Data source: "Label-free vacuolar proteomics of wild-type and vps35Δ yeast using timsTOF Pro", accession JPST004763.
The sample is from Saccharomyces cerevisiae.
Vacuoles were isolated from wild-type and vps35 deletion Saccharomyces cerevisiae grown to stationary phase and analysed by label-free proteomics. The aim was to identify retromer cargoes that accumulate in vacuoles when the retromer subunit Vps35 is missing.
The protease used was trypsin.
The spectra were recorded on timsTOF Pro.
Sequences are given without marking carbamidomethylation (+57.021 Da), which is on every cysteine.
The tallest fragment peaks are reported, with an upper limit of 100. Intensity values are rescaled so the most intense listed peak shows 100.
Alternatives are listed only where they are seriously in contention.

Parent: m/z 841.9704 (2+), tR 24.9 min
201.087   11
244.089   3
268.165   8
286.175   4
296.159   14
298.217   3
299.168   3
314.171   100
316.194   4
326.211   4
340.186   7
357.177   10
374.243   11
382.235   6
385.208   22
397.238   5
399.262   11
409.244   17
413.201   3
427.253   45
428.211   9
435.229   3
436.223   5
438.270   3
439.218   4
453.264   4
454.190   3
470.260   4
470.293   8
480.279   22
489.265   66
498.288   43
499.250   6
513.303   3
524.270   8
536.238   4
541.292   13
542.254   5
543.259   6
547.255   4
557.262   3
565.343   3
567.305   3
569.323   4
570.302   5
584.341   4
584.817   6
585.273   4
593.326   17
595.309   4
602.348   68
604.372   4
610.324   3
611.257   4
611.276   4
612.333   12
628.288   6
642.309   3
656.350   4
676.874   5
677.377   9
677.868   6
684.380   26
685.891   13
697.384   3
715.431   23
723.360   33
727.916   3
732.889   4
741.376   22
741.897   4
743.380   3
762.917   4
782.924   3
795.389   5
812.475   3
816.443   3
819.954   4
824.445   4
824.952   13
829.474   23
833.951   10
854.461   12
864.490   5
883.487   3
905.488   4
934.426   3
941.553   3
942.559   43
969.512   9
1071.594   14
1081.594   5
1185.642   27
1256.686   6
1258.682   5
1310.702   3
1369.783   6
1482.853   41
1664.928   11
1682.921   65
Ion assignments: [(374.243, "y3"), (489.265, "y4"), (602.348, "y5"), (715.431, "y6"), (829.474, "y7"), (942.559, "y8"), (1071.594, "y9"), (1185.642, "y10"), (593.326, "y10 2+"), (1256.686, "y11"), (1369.783, "y12"), (1482.853, "y13"), (201.087, "b2"), (314.171, "b3"), (427.253, "b4"), (498.288, "b5"), (612.333, "b6"), (741.376, "b7"), (854.461, "b8"), (1081.594, "b10"), (584.341, "y5-H2O"), (584.817, "y10-NH3 2+"), (676.874, "y12-NH3 2+"), (296.159, "b3-H2O"), (409.244, "b4-H2O"), (480.279, "b5-H2O"), (595.309, "b6-NH3"), (723.360, "b7-H2O"), (286.175, "a3"), (399.262, "a4"), (470.293, "a5"), (1682.921, "parent"), (299.168, "LAN internal"), (357.177, "NEL internal"), (428.211, "LANE internal"), (470.260, "ELNI internal"), (677.377, "y12-NH3 2+ iso1")]
Likeliest peptide: EAILANELNILDNLK
Reliability: 99%
Molecular formula: C74H127N19O25; Calculated monoisotopic mass: 1681.9251 Da; Intensity explained: 71%; Bond coverage: 11 of 14; Taxon: Saccharomyces cerevisiae; Observed mass: 1681.926 Da; Residues the ladder does not order: E1-A2, N13-K15